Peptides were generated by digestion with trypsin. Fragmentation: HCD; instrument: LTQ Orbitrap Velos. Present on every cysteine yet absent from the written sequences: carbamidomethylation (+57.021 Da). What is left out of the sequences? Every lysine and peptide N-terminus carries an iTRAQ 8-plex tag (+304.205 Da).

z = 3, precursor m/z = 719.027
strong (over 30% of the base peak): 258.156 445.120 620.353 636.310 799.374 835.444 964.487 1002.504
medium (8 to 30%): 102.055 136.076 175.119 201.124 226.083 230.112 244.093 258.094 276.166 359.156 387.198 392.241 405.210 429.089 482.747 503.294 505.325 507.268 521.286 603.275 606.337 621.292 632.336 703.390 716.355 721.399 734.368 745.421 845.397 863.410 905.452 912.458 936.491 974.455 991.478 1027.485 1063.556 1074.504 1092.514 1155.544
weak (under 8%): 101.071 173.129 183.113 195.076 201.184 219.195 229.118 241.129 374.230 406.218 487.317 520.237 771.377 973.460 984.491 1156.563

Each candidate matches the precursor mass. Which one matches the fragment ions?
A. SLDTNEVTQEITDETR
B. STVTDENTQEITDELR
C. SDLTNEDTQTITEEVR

A
How many b and y ions match? 15 for A, 2 for B and 7 for C.

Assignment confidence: high, 99%
Explained peaks: 620.35 b3, 258.16 y2-H2O, 964.49 b6, 835.44 b5, 734.37 y6, 405.21 y3, 863.41 y7, 230.11 internal TQ, 392.24 b1, 721.40 b4, 175.12 y1, 505.33 b2, 1092.51 y9, 102.06 imm(E), 1063.56 b7, 387.20 y3-H2O, 276.17 y2, 603.28 y5-H2O, 244.09 internal NE, 845.40 y7-H2O, 716.36 y6-H2O, 991.48 y8, 359.16 internal TQE, 201.12 internal VT, 1074.50 y9-H2O, 226.08 internal NE-H2O, 936.49 a6, 703.39 b4-H2O, 520.24 y4, 101.07 imm(Q), 406.22 y3 isotope, 229.12 internal LD, 173.13 internal VT-CO, 183.11 internal VT-H2O, 487.32 b2-H2O, 973.46 y8-H2O